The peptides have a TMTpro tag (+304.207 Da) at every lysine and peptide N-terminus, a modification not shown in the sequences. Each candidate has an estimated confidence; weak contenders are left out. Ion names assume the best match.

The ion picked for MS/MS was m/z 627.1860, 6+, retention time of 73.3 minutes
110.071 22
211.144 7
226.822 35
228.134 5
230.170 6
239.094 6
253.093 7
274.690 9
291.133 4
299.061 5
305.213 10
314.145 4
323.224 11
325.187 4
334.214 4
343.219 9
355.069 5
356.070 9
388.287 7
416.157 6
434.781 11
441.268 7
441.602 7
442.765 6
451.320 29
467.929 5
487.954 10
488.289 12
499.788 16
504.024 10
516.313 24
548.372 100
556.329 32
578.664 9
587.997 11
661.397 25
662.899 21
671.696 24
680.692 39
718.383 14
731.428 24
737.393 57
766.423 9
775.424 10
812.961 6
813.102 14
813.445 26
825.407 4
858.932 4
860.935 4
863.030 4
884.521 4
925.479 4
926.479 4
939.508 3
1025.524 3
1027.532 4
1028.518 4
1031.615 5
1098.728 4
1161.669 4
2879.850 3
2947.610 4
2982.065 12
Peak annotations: 110.071 immonium H | 211.144 int PL | 228.134 int LN | 253.093 int HD | 274.690 y(2)^2 | 305.213 whole tag | 314.145 int NAQ | 325.187 int LNP | 343.219 y(3)^2 | 416.157 int YHD | 434.781 b(2)^2 | 441.268 y(9)^3 | 441.602 y(9)^3 M+1 | 442.765 y(5)^2 | 451.320 y(1) | 487.954 b(7)^3 | 488.289 b(7)^3 M+1 | 499.788 y(6)^2 | 516.313 b(3)^2 | 548.372 y(2) | 556.329 y(7)^2 | 587.997 b(9)^3 | 661.397 y(9)^2 | 662.899 b(6)^2 | 680.692 b(11)^3 | 718.383 b(12)^3 | 731.428 b(7)^2 | 737.393 b(13)^3 | 766.423 y(17)^3 | 812.961 b(8)^2 | 813.102 b(15)^3 | 884.521 y(5) | 1031.615 b(3)
Sequences that fit:
* MKYPPVHYHDYLGLNPLLNAQHPK [99%]
Modified residues: only the fixed ones | Error: -0.7 ppm | Intensity explained: 70% | Cleavages seen: 16 of 23 | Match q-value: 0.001 | Protein: Tryptophan 2,3-dioxygenase (kynA, Q6MM37) | Species: Bdellovibrio bacteriovorus

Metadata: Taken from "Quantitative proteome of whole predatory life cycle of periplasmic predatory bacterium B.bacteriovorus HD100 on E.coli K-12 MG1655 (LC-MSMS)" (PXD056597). This one is from Bdellovibrio bacteriovorus HD100. Peptides were generated by digestion with trypsin. What were the spectra measured on? Orbitrap Fusion Lumos.